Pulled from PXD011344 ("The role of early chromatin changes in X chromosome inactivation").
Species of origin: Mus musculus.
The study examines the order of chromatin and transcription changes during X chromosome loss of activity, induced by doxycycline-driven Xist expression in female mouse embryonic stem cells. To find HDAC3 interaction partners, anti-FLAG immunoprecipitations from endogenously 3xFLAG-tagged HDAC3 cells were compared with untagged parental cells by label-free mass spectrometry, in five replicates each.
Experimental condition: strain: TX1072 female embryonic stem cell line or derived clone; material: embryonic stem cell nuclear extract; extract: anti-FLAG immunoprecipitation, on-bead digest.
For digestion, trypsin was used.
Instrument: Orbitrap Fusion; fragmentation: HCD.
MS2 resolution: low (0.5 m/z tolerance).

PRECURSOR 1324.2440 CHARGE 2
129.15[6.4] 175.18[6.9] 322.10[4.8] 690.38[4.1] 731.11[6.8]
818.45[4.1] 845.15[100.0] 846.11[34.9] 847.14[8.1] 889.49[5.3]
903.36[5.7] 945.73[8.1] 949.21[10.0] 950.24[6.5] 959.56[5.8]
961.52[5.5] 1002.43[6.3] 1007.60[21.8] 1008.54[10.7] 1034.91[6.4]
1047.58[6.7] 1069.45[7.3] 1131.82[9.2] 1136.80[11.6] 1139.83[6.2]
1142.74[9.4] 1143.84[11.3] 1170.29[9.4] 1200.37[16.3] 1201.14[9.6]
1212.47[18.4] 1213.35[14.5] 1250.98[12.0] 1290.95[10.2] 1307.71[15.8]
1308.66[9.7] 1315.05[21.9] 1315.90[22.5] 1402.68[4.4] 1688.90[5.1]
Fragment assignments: {"y6": 690.38, "y7 +K": 818.45, "y8 +A": 889.49, "y9 +L": 1002.43, "b12": 1402.68, "b20++": 1143.84, "b21++ +L": 1200.37, "b22++ +T": 1250.98, "y1-H2O": 129.15, "precursor-H2O++": 1315.05}
Putative IDs:
1) VKPLLNSIRHEDELLAKEAELTK selected as M+1 - 40%
2) other - 60%
Neutral mass: 2646.473 Da (M+1 peak)